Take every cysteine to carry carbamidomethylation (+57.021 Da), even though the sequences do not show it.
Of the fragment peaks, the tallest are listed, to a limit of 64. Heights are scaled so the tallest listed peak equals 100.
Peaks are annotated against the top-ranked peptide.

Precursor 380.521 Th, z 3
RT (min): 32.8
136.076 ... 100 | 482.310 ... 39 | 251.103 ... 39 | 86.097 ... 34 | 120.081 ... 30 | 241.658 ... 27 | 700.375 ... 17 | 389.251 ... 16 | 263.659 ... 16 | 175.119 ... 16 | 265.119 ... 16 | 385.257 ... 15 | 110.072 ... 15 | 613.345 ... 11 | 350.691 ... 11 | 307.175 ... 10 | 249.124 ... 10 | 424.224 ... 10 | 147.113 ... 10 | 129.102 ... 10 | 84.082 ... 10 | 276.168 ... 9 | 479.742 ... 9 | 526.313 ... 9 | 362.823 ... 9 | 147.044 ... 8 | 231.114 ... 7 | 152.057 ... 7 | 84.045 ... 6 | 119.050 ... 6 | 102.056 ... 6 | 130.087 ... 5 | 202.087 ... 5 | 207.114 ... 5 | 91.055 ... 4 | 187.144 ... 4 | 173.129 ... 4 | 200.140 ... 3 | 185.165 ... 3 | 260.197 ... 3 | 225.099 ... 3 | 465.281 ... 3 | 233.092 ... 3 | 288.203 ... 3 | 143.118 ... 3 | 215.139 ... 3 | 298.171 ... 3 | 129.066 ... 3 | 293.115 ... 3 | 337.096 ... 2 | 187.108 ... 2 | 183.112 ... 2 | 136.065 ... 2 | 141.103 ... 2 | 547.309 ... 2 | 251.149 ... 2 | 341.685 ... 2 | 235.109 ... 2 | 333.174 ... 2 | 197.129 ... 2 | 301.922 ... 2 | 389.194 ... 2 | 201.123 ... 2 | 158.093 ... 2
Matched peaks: {"y1 +R": 175.119, "y2 +T": 276.168, "y3 +I": 389.251, "y4 +H": 526.313, "y4^2+": 263.659, "y5 +S": 613.345, "y5^2+": 307.175, "y6 +S": 700.375, "y6^2+": 350.691, "y7^2+ +F": 424.224, "b2 +YE": 293.115, "y1-NH3": 158.093, "y5-H2O^2+": 298.171, "y6-H2O^2+": 341.685, "y8-H2O^2+": 479.742, "a2": 265.119, "int. IT-CO": 187.144, "int. IT-H2O": 197.129, "int. FS-CO": 207.114, "int. IT": 215.139, "int. SH": 225.099, "int. FS": 235.109, "int. HI": 251.149, "E-H2O immonium": 84.045, "L/I immonium": 86.097, "E immonium": 102.056, "H immonium": 110.072, "F immonium": 120.081, "Y immonium": 136.076}
Possible peptides:
#1 YEFSSHITR: 99%
Molecular formula: C51H74N14O16 | Explained intensity: 59% | Protein match: DNA-binding protein Ikaros (IKZF1, Q13422) | Position in protein: 503-511 | Protein's organism: Homo sapiens | Measured neutral mass: 1138.541 Da

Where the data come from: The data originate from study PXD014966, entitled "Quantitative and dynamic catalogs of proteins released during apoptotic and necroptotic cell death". Sample: Homo sapiens. Experimental condition: time: 1 h; method: label-free. For digestion, trypsin was used. Peptides were fragmented with HCD.